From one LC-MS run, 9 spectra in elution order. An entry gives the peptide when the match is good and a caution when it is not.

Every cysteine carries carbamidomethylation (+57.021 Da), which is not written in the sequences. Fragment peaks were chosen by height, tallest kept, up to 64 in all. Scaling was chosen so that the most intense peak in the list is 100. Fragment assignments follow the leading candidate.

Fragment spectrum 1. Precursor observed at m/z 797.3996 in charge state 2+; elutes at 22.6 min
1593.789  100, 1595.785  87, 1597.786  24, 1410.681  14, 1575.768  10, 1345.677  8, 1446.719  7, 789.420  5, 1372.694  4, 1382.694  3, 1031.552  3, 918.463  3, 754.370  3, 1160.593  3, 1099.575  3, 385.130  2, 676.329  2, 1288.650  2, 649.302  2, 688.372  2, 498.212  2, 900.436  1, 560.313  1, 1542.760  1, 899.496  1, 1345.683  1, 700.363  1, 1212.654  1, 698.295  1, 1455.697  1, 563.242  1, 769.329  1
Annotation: y4 at 560.313, y5 +Q at 688.372, y6 +T at 789.420, y7 +E at 918.463, y8 +L at 1031.552, y9 +E at 1160.593, y10 +Q at 1288.650, y11 +G at 1345.677, y12 +T at 1446.719, b5 at 563.242, b6 +L at 676.329, precursor at 1593.789
Sequence: FTGQELETQRQEK - 0.90
Mods: none; Monoisotopic mass: 1592.7794 Da; Explained intensity: 45%; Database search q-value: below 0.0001; Source protein: Acetyl-coenzyme A carboxylase carboxyl transferase subunit alpha (accA, A0A3M7L618); Position in protein: 297-309

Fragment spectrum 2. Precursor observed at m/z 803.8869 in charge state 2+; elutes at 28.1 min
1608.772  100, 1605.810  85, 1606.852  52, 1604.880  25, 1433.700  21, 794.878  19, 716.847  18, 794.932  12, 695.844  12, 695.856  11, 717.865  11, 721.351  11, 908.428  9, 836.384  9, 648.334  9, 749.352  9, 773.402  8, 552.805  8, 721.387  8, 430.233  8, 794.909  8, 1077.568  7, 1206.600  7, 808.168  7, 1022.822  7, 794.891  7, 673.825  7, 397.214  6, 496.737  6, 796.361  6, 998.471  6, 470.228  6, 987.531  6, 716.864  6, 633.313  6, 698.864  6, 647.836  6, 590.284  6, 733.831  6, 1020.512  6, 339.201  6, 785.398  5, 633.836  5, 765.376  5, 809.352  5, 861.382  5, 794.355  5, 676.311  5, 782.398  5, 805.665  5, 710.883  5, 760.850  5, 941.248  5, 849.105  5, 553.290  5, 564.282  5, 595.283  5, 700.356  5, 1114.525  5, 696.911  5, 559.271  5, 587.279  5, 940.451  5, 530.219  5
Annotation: y6 at 721.351, y7 +D at 836.384, y9 +IK at 1077.568, y10 +E at 1206.600, y12(2+) +PE at 716.847, b5 at 530.219, b10 at 1114.525, y10-NH3(2+) at 595.283, precursor-H2O(2+) at 794.878
Sequence: SSPEEIKDEVQMSK - 0.90
Mods: none; Monoisotopic mass: 1605.7556 Da; Explained intensity: 12%; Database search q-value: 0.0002

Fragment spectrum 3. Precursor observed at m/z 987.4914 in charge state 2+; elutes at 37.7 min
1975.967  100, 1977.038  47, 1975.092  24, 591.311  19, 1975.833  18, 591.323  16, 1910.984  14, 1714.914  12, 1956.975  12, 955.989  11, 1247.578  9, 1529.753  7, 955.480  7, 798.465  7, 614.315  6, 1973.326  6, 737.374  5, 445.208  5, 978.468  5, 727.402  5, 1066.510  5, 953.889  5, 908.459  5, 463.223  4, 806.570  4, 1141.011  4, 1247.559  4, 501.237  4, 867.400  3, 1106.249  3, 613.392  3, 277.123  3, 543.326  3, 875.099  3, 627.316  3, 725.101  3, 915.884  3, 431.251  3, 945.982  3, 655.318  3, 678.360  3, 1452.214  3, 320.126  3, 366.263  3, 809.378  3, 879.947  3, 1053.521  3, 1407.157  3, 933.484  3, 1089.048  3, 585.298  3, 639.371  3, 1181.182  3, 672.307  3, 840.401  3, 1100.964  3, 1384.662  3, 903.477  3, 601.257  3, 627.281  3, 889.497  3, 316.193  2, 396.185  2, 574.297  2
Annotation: y5 at 591.311, y8 +GM(ox)L at 908.459, y11 +SHD at 1247.578, y13(2+) +LI at 737.374, y15 +IQ at 1714.914, b5 at 501.237, b6 +L at 614.315, b7 +I at 727.402, b10 +SHD at 1066.510, y5-NH3 at 574.297, y12-NH3(2+) at 672.307, b9-H2O at 933.484, b12-NH3(2+) at 627.281, precursor-H2O(2+) at 978.468
Sequence: SGDIQLISHDGM(ox)LPPYSK - 0.90
Mods: oxidation on M12; Monoisotopic mass: 1972.9564 Da; Explained intensity: 18%; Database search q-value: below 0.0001

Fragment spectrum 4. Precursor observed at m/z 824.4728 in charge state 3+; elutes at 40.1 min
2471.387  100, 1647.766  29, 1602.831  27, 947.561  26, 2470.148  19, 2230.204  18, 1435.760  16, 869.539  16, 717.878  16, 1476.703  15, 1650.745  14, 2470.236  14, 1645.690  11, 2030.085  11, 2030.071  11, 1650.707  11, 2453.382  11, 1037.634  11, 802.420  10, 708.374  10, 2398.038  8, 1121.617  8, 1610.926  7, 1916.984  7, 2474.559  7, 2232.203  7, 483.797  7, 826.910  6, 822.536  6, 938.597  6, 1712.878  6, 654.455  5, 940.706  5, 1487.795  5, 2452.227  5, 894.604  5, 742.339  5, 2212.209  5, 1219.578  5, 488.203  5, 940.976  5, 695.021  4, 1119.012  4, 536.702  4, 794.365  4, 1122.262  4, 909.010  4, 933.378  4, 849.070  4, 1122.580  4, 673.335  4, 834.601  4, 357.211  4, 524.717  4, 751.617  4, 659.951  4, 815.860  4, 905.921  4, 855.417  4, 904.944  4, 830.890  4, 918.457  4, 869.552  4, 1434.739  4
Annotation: y8 at 947.561, y10 +SS at 1121.617, y13 +PSE at 1434.739, y13(2+) at 717.878, y15 +PA at 1602.831, y18 +VSQ at 1916.984, y19 +L at 2030.085, y21 +SI at 2230.204, b6 at 654.455, b8 +SQ at 869.539, b9(2+) +P at 483.797, b10 +A at 1037.634, y14-H2O at 1487.795, y16-H2O at 1712.878, y21-H2O at 2212.209
Sequence: IKSILVSQPAPSESSPYLDIAKK - 0.90
Mods: none; Monoisotopic mass: 2470.3683 Da; Explained intensity: 28%; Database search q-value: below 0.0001; Source protein: Uroporphyrinogen-III synthase (D1631_02310, A0A3M7TLA0); Position in protein: 3-25

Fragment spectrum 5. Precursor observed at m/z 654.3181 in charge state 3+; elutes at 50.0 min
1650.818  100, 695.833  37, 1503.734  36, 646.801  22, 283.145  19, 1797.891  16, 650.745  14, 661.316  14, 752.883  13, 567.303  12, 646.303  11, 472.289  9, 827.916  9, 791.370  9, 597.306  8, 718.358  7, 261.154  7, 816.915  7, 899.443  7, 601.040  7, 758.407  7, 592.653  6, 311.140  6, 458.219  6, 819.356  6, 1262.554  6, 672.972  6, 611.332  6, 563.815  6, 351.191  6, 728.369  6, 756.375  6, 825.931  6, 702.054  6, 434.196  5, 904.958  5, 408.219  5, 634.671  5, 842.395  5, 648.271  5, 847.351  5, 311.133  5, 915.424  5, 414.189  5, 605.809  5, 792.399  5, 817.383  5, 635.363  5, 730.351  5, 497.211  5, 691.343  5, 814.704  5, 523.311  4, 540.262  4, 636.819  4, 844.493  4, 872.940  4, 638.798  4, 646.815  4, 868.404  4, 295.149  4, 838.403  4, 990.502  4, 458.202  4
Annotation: y6 at 661.316, y9(2+) +RFD at 540.262, y11(2+) +PD at 646.303, y12(2+) +V at 695.833, y13 +I at 1503.734, y14 +F at 1650.818, y15 +F at 1797.891, y15(2+) at 899.443, b2 +YF at 311.140, b3 +F at 458.202, y14-H2O(2+) at 816.915, y14-NH3(2+) at 817.383, a2 at 283.145
Sequence: YFFIVPDRFDPDNTSK - 0.90
Mods: none; Monoisotopic mass: 1959.9367 Da; Explained intensity: 45%; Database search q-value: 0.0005

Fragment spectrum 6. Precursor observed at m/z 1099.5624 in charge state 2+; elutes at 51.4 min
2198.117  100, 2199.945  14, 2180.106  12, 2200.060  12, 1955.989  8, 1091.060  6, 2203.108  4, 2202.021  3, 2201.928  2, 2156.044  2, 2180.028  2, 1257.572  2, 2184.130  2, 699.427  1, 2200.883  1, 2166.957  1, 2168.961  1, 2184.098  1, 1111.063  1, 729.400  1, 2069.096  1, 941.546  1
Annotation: y11 at 1257.572, y17 at 1955.989, y18 +I at 2069.096, b6 at 729.400, b8 +VL at 941.546, precursor-NH3(2+) at 1091.060, precursor at 2198.117
Sequence: EIPNKFVLGYGLDYDELGR - 0.60

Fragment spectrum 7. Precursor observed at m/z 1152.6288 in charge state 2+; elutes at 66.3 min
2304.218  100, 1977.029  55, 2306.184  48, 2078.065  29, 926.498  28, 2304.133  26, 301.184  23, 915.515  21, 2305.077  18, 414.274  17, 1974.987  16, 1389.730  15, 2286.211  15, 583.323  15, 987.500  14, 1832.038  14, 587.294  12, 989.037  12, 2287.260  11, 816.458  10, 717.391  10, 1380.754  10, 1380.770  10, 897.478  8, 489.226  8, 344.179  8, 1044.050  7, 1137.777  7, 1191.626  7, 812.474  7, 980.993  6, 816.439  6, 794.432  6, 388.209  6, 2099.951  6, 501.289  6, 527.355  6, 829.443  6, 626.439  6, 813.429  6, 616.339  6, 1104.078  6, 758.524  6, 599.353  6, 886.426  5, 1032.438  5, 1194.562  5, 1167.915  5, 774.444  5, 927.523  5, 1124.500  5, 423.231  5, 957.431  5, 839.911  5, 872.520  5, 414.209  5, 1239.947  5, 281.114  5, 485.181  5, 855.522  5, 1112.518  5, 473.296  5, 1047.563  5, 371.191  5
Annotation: y3 +PGK at 301.184, y4 +L at 414.274, y5 +L at 527.355, y13 at 1389.730, y15(2+) +VV at 794.432, y18 +PEY at 1977.029, y19 +T at 2078.065, b6 at 717.391, b7 +V at 816.458, b8 +V at 915.515, b10 +FE at 1191.626
Sequence: ILTPEYVVFEGEVDSVLLPGK - 0.90
Mods: none; Monoisotopic mass: 2303.2301 Da; Explained intensity: 26%; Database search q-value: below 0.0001

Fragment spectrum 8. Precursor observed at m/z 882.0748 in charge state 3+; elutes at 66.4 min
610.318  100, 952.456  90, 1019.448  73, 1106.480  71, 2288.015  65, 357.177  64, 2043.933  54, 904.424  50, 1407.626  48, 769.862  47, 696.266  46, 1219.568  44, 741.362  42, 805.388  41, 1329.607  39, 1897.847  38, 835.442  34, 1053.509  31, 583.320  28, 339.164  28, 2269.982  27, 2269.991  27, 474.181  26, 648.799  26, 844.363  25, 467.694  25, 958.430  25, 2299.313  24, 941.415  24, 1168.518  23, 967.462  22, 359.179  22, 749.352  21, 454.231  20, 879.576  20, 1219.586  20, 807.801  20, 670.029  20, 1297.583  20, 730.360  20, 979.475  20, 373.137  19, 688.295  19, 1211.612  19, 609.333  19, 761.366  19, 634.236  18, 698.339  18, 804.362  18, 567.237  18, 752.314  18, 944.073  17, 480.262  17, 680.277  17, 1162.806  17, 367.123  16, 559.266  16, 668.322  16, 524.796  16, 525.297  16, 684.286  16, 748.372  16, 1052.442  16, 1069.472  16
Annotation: y5 at 610.318, y6 +M at 741.362, y7 +Y at 904.424, y8 +D at 1019.448, y9 +S at 1106.480, y10 +I at 1219.568, y17 at 2043.933, y19 +PF at 2288.015, b3 +QDI at 357.177, b4 +P at 454.231, b6 +FF at 748.372, b7 +G at 805.388, b8 +F at 952.456, b9 +T at 1053.509, b10 +D at 1168.518, b11 +E at 1297.583, y11-H2O at 1329.607, y19-H2O at 2269.991, b3-H2O at 339.164, b6-H2O at 730.360, b12-H2O at 1407.626, internal DEQ at 373.137, internal TDEQ at 474.181
Sequence: QDIPFFGFTDEQISDYMSNVYK - 0.98
Mods: none; Monoisotopic mass: 2643.1839 Da; Explained intensity: 53%; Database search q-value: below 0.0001; Source protein: Bacteriocin (D1632_08650, A0A3M7LAB0); Position in protein: 48-69

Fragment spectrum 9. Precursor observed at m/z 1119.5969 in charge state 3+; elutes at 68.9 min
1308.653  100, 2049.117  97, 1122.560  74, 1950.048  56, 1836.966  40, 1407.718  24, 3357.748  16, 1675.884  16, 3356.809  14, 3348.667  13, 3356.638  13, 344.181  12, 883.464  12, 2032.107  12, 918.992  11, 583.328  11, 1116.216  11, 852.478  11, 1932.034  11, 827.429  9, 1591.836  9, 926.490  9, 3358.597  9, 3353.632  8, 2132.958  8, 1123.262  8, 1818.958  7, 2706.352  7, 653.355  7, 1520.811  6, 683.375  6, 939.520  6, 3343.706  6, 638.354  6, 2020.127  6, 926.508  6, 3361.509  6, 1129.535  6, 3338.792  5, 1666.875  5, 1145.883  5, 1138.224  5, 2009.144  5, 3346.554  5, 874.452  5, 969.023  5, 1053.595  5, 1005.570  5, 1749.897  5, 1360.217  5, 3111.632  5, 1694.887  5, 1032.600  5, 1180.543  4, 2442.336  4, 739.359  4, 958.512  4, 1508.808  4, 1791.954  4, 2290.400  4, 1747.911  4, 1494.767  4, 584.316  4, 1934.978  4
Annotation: y7 at 739.359, y12 at 1308.653, y13 +V at 1407.718, y14 +I at 1520.811, y15 +A at 1591.836, b8 at 939.520, b12(2+) at 683.375, b13 +E at 1494.767, b15 +SI at 1694.887, b16(2+) +A at 883.464, b17 +A at 1836.966, b17(2+) at 918.992, b18 +I at 1950.048, b19 +V at 2049.117, b25(2+) at 1360.217, b16-H2O at 1747.911, b16-H2O(2+) at 874.452, b17-H2O at 1818.958, b18-H2O at 1932.034, b19-NH3 at 2032.107
Sequence: GLWERPTVVNNVESIAAIVPIMDITGAEYAK - 0.90
Mods: none; Monoisotopic mass: 3355.7486 Da; Explained intensity: 53%; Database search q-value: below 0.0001; Source protein: NADH-quinone oxidoreductase subunit F (nuoF, A0A3M7TES4); Position in protein: 198-228

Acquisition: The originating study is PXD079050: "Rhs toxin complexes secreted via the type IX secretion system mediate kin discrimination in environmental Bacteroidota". Organism(s): Chryseobacterium nematophagum. Sample conditions: material: culture supernatant (secreted proteins); time: overnight culture; extract: TCA precipitation. Protein cleavage by trypsin. MS instrument: timsTOF HT.